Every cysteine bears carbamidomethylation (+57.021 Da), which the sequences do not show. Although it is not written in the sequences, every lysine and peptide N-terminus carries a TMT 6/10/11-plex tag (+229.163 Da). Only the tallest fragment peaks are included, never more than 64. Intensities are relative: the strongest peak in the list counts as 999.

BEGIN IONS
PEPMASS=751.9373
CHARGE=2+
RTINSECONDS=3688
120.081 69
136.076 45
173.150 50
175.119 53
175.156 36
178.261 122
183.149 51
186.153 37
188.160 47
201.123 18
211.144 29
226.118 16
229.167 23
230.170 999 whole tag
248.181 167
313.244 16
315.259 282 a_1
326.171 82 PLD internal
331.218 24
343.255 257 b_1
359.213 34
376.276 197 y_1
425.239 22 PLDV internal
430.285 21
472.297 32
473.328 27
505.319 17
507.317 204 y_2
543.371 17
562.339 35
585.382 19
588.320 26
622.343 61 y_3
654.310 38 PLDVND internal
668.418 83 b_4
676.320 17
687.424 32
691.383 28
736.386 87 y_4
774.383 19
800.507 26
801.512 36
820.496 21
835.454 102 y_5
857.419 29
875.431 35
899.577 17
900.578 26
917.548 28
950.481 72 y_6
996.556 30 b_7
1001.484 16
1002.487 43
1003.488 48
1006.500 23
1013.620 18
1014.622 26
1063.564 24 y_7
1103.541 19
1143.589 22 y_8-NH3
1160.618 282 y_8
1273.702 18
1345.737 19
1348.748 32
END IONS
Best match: IPLDVNDMK
Assignment confidence: 99%
Close rivals: none
Calculated mass: 1501.8580 Da
Precursor error: +1.4 ppm
Explained intensity: 64%
Observed mass: 1501.860 Da
Probably co-isolated: TVISGLVNHVPLDQMQNR, charge 3, m/z 750.75; its peaks: y_1 175.119, b_2 430.285, b_3 543.371, y_5 676.320, b_5 687.424, b_6 800.507, b_7 899.577, y_8 1001.484, b_8 1013.620

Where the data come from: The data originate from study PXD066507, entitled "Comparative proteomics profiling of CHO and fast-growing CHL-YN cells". Source species: Cricetulus griseus. Conditions of this sample: tmt channels: CHO-K1-IgG cells, CHL-YN-IgG cells, lung tissue (triplicates); fraction: 12. Proteolytic enzyme: trypsin. Tandem mass spectra were obtained on Orbitrap Fusion Lumos by means of HCD fragmentation.